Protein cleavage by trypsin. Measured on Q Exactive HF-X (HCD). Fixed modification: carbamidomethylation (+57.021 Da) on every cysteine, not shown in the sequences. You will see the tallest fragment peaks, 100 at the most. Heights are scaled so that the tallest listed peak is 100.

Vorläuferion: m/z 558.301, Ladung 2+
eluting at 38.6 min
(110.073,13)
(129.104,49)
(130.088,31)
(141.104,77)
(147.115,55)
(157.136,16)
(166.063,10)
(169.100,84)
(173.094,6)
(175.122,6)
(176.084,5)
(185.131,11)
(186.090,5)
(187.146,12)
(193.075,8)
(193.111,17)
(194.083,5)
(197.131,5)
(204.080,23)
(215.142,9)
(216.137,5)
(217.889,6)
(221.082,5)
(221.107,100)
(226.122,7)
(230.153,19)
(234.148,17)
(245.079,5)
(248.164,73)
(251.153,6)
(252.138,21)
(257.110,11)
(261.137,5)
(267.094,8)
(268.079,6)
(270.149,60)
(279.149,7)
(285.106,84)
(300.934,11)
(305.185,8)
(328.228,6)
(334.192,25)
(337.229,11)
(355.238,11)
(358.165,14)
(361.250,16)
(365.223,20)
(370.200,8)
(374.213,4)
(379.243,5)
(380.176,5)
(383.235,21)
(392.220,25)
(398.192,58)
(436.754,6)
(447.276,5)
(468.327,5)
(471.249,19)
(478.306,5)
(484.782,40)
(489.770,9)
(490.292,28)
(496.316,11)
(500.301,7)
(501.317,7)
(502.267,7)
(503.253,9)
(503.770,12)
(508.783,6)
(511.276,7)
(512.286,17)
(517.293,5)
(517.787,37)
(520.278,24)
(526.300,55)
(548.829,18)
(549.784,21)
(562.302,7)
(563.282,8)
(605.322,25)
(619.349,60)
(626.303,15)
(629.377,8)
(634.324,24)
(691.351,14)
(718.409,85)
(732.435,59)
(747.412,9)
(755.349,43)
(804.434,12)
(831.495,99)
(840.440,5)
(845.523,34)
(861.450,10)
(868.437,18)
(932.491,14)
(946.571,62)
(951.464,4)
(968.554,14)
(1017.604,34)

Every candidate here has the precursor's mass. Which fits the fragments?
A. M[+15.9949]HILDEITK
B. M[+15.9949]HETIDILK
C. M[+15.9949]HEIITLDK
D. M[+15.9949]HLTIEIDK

A. How many b and y ions does each candidate match? 15 for A, 5 for B, 5 for C and 7 for D.

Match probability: 99%
Annotation: 110.07 = H immonium, 129.10 = y1-H2O, 130.09 = y1-NH3, 147.12 = y1, 221.11 = b2-CH4SO, 230.15 = y2-H2O, 248.16 = y2, 257.11 = a2, 267.09 = b2-H2O, 285.11 = b2, 334.19 = b3-CH4SO, 358.17 = int(LDE), 361.25 = y3, 370.20 = a3, 380.18 = b3-H2O, 398.19 = b3, 447.28 = b4-CH4SO, 471.25 = int(ILDE), 484.78 = y8²⁺, 490.29 = y4, 511.28 = b4, 526.30 = precursor-CH4SO²⁺, 549.78 = precursor-NH3²⁺, 605.32 = y5, 626.30 = b5, 691.35 = b6-CH4SO, 718.41 = y6, 755.35 = b6, 804.43 = b7-CH4SO, 831.50 = y7, 840.44 = a7, 868.44 = b7, 968.55 = y8
Likely co-fragmented peptide: ALANIAESATR, 2+, precursor 558.81. Ions: 175.12 = y1, 185.13 = b2, 634.32 = y6, 747.41 = y7, 861.45 = y8, 932.49 = y9